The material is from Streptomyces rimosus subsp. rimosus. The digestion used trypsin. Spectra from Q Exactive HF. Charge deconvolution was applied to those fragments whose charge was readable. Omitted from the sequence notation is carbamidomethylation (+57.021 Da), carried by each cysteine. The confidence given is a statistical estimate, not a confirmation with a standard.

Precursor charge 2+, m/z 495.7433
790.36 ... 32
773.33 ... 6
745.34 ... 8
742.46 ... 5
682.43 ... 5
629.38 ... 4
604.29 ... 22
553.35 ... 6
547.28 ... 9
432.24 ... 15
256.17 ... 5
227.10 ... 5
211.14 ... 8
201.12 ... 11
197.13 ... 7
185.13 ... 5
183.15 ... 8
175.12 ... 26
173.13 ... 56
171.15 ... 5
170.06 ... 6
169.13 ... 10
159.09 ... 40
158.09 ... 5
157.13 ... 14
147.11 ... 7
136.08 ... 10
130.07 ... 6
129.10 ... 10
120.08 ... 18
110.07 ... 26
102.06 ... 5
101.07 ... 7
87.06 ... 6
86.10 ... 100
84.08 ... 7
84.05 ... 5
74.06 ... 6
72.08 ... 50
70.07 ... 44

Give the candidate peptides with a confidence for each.
1. SLWGDAWR (95%)

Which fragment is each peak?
[(175.12, "y_1+"), (432.24, "y_3+"), (604.29, "y_5+"), (790.36, "y_6+"), (201.12, "b_2+"), (158.09, "y_1-NH3+"), (773.33, "y_6-NH3+"), (173.13, "a_2+"), (86.10, "imm. L/I"), (159.09, "imm. W")]